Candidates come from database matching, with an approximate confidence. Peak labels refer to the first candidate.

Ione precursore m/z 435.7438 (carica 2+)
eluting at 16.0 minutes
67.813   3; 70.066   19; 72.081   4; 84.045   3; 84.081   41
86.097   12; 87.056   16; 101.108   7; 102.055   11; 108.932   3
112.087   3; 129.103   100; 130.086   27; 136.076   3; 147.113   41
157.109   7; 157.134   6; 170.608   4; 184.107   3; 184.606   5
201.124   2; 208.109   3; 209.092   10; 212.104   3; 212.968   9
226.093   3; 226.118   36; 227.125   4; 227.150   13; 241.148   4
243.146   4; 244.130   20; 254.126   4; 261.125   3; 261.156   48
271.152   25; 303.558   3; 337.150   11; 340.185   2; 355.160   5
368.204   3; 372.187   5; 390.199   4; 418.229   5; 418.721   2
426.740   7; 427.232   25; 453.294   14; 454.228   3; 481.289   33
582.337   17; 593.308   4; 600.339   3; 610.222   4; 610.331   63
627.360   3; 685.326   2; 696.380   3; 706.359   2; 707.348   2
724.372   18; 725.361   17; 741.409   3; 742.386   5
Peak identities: 70.066 immonium P; 84.045 immonium E-H2O; 84.081 immonium K-NH3; 86.097 immonium L/I; 87.056 immonium N; 101.108 immonium K; 102.055 immonium E; 112.087 immonium R-NH3; 129.103 y1-H2O; 130.086 y1-NH3; 147.113 y1; 184.107 NP-CO internal; 212.104 NP internal; 241.148 b4++; 243.146 y2-H2O; 244.130 y2-NH3; 254.126 b2-NH3; 261.156 y2; 271.152 b2; 340.185 PLE internal; 368.204 b3; 372.187 y3-H2O; 390.199 y3; 426.740 parent-H2O++; 427.232 parent-NH3++; 453.294 a4; 454.228 NPLE internal; 481.289 b4; 582.337 a5; 593.308 b5-NH3; 600.339 y5; 610.331 b5; 696.380 a6; 706.359 b6-H2O; 707.348 b6-NH3; 724.372 b6
Match: RNPLENK [0.99]
Chemical formula: C36H63N13O12 | Precursor mass error: +1.3 ppm | Explained intensity: 77% | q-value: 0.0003 | Observed mass: 869.473 Da | Residues whose order the peaks leave open: R1-N2

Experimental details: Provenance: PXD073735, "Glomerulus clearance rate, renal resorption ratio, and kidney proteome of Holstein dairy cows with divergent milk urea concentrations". The sample derives from Bos taurus. Experimental condition: strain: German Holstein; material: kidney cortex and medulla; medium: total mixed ration, 15% crude protein. The protease here was trypsin. Instrument | Q Exactive HF.